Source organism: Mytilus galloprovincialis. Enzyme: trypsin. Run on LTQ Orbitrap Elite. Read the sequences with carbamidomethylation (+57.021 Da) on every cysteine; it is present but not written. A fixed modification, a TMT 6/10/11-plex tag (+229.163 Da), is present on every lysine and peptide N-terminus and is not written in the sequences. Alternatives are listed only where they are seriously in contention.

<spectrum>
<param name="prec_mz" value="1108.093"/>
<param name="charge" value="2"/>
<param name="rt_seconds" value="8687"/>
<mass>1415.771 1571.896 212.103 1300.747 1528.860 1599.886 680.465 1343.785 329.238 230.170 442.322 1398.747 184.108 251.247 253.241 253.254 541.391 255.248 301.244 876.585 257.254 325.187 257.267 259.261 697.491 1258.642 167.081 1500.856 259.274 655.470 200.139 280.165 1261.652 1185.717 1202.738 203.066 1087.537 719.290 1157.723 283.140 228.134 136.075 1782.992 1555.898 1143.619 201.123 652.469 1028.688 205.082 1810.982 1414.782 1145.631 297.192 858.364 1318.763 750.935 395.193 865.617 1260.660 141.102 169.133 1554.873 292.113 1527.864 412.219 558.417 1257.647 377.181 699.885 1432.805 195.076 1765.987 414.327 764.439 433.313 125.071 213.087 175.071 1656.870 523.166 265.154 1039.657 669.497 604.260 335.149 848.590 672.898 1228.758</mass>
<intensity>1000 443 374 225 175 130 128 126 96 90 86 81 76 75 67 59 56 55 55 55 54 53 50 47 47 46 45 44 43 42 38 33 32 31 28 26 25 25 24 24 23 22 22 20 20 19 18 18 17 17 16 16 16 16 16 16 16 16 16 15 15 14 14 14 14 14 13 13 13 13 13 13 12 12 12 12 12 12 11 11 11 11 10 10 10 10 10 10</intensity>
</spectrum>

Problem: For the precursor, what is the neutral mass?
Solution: Take the m/z, subtract 1.00728, multiply what remains by 2, and you get 2214.171 Da.

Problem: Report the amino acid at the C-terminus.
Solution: A = alanine.

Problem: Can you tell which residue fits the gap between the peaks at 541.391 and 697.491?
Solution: The peaks are 156.100 apart, matching arginine (R) with residue mass 156.101.

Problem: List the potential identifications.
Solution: VIVRPVYEDDLAPNISDA (confidence 99%)

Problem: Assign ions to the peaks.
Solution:
1415.771 → b10
1571.896 → a12
212.103 → int PN
1300.747 → b9
1528.860 → b11
1599.886 → b12
680.465 → b4-17
329.238 → b1
230.170 → tag ion
442.322 → b2
1398.747 → b10-17
184.108 → int PN-28
541.391 → b3
301.244 → a1
876.585 → b6-17
325.187 → int PNI
697.491 → b4
1500.856 → a11
200.139 → int NI-28
1185.717 → b8
203.066 → int SD
719.290 → int PVYEDD
1157.723 → a8
283.140 → int APN
228.134 → int NI
136.075 → Imm-Y
1782.992 → a14
201.123 → int IS
205.082 → y2
1810.982 → b14
292.113 → y3
412.219 → int PNIS
414.327 → a2
175.071 → int SD-28
523.166 → int YEDD
1039.657 → b7-17
669.497 → a4
604.260 → int PVYED

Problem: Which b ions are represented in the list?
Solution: b1, b2, b3, b4, b8, b9, b10, b11, b12 and b14.